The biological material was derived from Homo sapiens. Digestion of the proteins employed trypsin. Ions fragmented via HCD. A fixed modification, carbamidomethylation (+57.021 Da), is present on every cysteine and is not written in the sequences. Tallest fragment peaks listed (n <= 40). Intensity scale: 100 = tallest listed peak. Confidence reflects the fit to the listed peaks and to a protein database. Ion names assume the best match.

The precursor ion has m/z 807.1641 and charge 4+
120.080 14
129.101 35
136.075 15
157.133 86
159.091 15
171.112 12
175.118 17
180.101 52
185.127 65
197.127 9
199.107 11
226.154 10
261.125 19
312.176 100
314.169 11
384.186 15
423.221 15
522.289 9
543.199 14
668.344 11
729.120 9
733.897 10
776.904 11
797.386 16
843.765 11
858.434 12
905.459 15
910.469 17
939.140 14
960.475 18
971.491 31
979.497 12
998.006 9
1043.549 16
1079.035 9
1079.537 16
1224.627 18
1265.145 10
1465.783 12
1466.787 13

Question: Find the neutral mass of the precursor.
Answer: It comes to 3224.627 Da, via (m/z − 1.00728) × 4.

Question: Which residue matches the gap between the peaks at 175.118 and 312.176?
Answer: Here the gap is 137.058, a match for histidine (H) with its residue mass of 137.059.

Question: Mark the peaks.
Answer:
  136.075 Y immonium
  157.133 a2
  171.112 AV internal
  175.118 y1
  185.127 b2
  199.107 PT internal
  312.176 y2
  314.169 b3
  384.186 PTGQ internal
  668.344 y5
  776.904 y13 2+
  797.386 y6
  843.765 y22 3+
  858.434 y14 2+
  905.459 y24 3+
  910.469 y7
  939.140 y25 3+
  971.491 y26 3+
  979.497 y16 2+
  1043.549 y17 2+
  1224.627 y10
  1265.145 y22 2+

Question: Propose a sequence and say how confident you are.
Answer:
  ALEPTGQSGEAVKELYSQLGEKLEQLDHR, 0.99

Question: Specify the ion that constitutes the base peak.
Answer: Identity of m/z 312.176: y2 - the last 2 residues (HR), charge 1+.

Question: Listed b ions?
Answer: b2 and b3.

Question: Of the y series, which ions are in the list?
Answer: y1, y2, y5, y6, y7, y10, y13, y14, y16, y17, y22, y24, y25 and y26.